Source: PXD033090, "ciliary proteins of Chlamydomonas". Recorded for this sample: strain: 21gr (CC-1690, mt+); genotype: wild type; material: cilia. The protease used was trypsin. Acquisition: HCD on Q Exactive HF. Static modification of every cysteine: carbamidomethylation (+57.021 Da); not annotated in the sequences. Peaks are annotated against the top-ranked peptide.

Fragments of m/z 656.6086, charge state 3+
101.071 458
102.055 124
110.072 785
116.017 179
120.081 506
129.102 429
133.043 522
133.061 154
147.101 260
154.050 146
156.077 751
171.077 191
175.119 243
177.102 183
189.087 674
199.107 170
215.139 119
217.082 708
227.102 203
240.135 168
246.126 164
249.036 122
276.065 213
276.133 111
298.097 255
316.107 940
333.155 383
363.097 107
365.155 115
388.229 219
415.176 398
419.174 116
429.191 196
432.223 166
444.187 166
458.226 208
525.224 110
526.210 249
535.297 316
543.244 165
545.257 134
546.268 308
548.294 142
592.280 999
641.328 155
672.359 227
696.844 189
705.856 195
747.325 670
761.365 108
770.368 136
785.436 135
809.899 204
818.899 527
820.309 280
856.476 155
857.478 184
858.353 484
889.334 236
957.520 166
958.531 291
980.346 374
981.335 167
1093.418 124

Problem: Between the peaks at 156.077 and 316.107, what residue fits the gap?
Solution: The peaks are 160.030 apart, matching cysteine (C) with carbamidomethylation with residue mass 160.031.

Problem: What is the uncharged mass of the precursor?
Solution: Subtract 1.00728 from the m/z and multiply the result by 3: 1966.804 Da.

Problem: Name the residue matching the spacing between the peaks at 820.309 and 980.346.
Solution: For a gap of 160.037, the match is cysteine (C) with carbamidomethylation, with residue mass 160.031.

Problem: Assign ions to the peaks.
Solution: y(1) +H (156.077); y(2) +C (316.107); y(3) +V (415.176); y(6) +GFQ (747.325); b(4) (458.226); b(5) +S (545.257); b(7) +CD (820.309); b(8) +C (980.346); b(9) +L (1093.418); y(2)-H2O (298.097); y(4)-H2O (525.224); y(4)-NH3 (526.210); y(7)-NH3 (858.353); b(2)-H2O (240.135); int(QGF) (333.155); int(SCD) (363.097); int(GFQV) (432.223); imm Q (101.071); imm E (102.055); imm H (110.072); imm F (120.081); imm C(cam) (133.043)

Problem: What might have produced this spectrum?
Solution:
1) KEAESCDCLQGFQVCH - 99%

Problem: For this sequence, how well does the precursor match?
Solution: The calculated m/z comes out at 656.6063, for an error of +3.5 ppm.

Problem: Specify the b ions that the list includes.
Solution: b4, b5, b7, b8 and b9.

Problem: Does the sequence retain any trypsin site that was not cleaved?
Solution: Yes; the enzyme missed 1, after K1.

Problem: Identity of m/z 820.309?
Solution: That peak, m/z 820.309, is b(7): the first 7 residues (KEAESCD), charge 1+.